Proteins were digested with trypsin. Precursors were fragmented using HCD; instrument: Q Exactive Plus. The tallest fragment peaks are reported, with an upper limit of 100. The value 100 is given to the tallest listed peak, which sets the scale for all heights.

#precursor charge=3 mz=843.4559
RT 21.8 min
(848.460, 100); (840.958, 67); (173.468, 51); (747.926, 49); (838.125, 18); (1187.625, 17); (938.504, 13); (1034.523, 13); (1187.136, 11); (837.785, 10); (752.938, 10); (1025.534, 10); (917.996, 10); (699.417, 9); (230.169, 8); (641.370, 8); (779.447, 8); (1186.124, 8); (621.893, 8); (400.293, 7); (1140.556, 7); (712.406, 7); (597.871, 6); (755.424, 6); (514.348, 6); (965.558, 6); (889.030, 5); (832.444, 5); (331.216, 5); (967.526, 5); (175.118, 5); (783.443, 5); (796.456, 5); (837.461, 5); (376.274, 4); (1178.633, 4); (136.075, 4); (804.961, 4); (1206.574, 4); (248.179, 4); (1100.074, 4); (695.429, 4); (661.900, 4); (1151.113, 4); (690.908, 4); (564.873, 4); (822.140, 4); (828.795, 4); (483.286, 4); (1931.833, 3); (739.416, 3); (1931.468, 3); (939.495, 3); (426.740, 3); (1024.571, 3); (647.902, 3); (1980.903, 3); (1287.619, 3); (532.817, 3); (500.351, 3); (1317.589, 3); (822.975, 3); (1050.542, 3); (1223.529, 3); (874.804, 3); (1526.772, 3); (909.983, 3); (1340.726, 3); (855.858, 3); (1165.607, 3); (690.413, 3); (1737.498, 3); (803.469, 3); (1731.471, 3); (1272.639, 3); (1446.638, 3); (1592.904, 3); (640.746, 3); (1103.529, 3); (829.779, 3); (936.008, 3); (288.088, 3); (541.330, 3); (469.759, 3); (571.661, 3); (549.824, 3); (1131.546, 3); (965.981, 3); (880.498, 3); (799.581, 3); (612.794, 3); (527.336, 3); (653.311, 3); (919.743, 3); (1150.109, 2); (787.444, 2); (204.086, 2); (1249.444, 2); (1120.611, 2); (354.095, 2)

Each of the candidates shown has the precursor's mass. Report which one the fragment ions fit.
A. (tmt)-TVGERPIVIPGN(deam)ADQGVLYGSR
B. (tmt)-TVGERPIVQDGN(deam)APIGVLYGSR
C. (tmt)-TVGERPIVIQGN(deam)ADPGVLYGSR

(tmt)-TVGERPIVIQGN(deam)ADPGVLYGSR, candidate C.

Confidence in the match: 0.98
Interpreted peaks:
136.075 Imm-Y
175.118 y(1)
230.169 intact tag
331.216 b(1)
426.740 b(6)-NH3++
483.286 b(7)-NH3++
532.817 b(8)-NH3++
541.330 b(8)++
597.871 b(9)++
661.900 b(10)++
690.413 b(11)++
739.416 b(12)-NH3++
747.926 b(12)++
755.424 b(5)-NH3
783.443 b(13)++
832.444 b(14)-NH3++
837.461 precursor-H2O+++
837.785 precursor-NH3+++
838.125 precursor-NH3+++ isotope
840.958 b(14)++
848.460 y(8)
917.996 b(16)++
965.558 b(7)-NH3
967.526 b(17)++
1034.523 y(10)
1131.546 y(11)-H2O
1206.574 y(12)